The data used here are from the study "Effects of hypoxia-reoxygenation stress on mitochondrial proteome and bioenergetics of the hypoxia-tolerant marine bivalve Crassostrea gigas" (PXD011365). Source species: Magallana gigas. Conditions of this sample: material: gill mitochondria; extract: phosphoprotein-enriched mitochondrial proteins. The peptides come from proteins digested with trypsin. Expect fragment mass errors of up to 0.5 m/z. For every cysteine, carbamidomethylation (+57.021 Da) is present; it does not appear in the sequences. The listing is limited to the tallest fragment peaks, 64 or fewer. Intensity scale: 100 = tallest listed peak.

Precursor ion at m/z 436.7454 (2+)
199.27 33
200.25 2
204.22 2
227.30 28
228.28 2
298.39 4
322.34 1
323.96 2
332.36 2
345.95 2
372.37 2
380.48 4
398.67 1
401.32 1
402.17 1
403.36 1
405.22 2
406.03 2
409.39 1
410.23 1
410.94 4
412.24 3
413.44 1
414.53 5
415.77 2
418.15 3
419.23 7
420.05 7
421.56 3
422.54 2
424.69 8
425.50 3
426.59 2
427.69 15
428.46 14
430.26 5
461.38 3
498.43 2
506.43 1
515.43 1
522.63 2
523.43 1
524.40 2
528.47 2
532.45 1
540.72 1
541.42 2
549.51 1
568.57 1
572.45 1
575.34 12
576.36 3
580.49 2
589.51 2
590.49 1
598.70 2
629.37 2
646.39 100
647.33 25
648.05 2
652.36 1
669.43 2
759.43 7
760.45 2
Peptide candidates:
1) LLANEQGK (99%)
Modifications: none; Mass error: -0.1 ppm; Explained intensity: 66%; Residues whose order the peaks leave open: Q6-K8
Interpreted peaks: 461.38 = y4, 575.34 = y5, 646.39 = y6, 759.43 = y7, 227.30 = b2, 298.39 = b3, 412.24 = b4, 541.42 = b5, 629.37 = y6-17, 524.40 = b5-17, 199.27 = a2, 427.69 = parent-18^2, 576.36 = y5 13C, 647.33 = y6 13C, 760.45 = y7 13C